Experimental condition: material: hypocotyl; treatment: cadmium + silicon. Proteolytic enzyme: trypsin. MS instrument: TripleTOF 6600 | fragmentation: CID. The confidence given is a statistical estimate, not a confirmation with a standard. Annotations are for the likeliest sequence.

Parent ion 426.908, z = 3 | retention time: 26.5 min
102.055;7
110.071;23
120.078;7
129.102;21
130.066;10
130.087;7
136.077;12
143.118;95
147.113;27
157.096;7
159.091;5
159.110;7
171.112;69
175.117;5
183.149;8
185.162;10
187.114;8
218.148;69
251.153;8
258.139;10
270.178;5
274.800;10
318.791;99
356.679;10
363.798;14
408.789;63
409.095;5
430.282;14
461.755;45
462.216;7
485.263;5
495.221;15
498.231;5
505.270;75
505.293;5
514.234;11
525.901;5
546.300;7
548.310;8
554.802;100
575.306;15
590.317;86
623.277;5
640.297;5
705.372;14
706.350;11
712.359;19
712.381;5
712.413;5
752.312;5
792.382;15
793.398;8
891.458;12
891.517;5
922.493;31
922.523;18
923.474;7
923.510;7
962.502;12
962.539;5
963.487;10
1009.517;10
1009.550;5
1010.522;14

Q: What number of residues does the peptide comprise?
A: 12 residues.

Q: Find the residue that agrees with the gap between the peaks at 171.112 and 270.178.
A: Difference 99.066, in line with valine (V) (residue mass 99.068).

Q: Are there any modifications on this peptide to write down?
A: Nope.

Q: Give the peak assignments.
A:
- 554.802: y10++
- 143.118: a2+
- 590.317: y11++
- 505.270: y9++
- 218.148: y2+
- 171.112: b2+
- 461.755: y8++
- 922.493: y8+
- 147.113: y1+
- 110.071: immonium H
- 129.102: y1-H2O+
- 712.359: y6+
- 575.306: y5+
- 356.679: y6++
- 1009.517: y9+
- 102.055: immonium E
- 130.087: y1-NH3+
- 462.216: y4+
- 546.300: y10-NH3++
- 270.178: b3+

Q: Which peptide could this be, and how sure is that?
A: VAVSPLHLEDAK - 0.99

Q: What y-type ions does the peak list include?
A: y1, y2, y4, y5, y6, y8, y9, y10 and y11.

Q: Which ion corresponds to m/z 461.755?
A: m/z 461.755 is labelled y8++, which refers to the last 8 residues (PLHLEDAK), charge 2+.